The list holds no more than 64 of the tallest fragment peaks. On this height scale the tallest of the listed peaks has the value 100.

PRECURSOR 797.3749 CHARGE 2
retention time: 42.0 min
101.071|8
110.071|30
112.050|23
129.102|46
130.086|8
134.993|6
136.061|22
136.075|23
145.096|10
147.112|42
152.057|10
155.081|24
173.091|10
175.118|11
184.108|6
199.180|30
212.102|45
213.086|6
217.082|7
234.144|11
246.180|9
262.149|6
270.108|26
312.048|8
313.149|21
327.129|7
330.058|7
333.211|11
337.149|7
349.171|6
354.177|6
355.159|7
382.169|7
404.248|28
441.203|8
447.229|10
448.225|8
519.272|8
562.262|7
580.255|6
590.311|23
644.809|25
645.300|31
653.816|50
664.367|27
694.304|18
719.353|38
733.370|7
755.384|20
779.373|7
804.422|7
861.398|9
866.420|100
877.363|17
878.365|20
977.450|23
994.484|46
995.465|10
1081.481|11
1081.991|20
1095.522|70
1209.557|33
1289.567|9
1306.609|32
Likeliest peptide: ATDPNTQFEADASVK
ID confidence: almost certain
Formula: C67H104N18O27
Theoretical neutral mass: 1592.7318 Da
Share of listed intensity explained: 64%
From protein: Flagellar basal-body rod protein FlgF (VC_2196, Q9KQ11)
Observed mass: 1592.735 Da
Assignments: immonium Q = 101.071; y1-H2O = 129.102; y1-NH3 = 130.086; a2 = 145.096; y1 = 147.112; b2-H2O = 155.081; b2 = 173.091; internal-PN-CO = 184.108; internal-PN = 212.102; internal-DP = 213.086; internal-TD = 217.082; y2 = 246.180; b3-H2O = 270.108; internal-PNT = 313.149; internal-DPN = 327.129; y3 = 333.211; y4 = 404.248; y5 = 519.272; y6 = 590.311; y12-H2O++ = 644.809; y12-NH3++ = 645.300; y12++ = 653.816; y7 = 719.353; y8 = 866.420; y9-NH3 = 977.450; y9 = 994.484; y10 = 1095.522; y11 = 1209.557; y12 = 1306.609

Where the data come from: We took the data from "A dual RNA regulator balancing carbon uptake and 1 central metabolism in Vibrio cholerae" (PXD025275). Biological source: Vibrio cholerae O1 biovar El Tor str. N16961. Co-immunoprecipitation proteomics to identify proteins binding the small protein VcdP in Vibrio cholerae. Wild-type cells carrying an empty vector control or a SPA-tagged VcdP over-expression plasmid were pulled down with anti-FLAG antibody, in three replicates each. The sample: material: cell lysate immunoprecipitate; genotype: wild type with SPA-tagged vcdP over-expression plasmid; treatment: anti-FLAG pull-down; medium: LB; time: mid-log phase. The protease here was trypsin. How were the spectra acquired? On Q Exactive Plus, using HCD.